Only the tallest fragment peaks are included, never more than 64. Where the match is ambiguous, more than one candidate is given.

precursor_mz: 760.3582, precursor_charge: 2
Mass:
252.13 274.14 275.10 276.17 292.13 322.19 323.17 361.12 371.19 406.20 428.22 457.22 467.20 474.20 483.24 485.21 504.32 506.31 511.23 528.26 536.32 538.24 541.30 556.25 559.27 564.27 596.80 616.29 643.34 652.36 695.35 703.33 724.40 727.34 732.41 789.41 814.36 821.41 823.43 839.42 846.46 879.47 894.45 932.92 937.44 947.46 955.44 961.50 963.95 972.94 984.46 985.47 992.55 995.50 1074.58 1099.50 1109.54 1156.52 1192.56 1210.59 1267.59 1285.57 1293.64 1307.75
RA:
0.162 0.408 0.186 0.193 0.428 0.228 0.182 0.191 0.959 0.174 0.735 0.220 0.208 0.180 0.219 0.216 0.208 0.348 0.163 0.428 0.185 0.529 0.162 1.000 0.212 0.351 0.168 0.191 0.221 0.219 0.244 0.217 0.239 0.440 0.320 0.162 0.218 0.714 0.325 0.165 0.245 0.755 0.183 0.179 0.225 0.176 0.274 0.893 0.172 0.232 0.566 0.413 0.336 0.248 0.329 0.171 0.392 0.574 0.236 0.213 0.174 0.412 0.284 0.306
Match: AC[Carbamidomethyl]EAEGLTFIGPPAS (0.85)
PTMs: carbamidomethylation on C2
Monoisotopic mass: 1518.7024 Da
Bonds covered: 6 of 14
Protein: Propionyl-CoA carboxylase, alpha subunit (pccA, Q1DDA2)
Location: 96-110
Protein's organism: Myxococcus xanthus
Precursor neutral mass: 1518.702 Da
Specificity: one end was not made by the enzyme
Peak identities:
274.14,y3
361.12,b3
371.19,y4
428.22,y5
541.30,y6
789.41,y8

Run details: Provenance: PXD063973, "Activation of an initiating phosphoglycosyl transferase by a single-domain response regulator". The biological material was derived from Myxococcus xanthus DK 1622. The sample: strain: DK1622 background; material: cells. Enzymatic digestion was performed using trypsin. Fragmentation was carried out by HCD, with Orbitrap Exploris 480 as the instrument.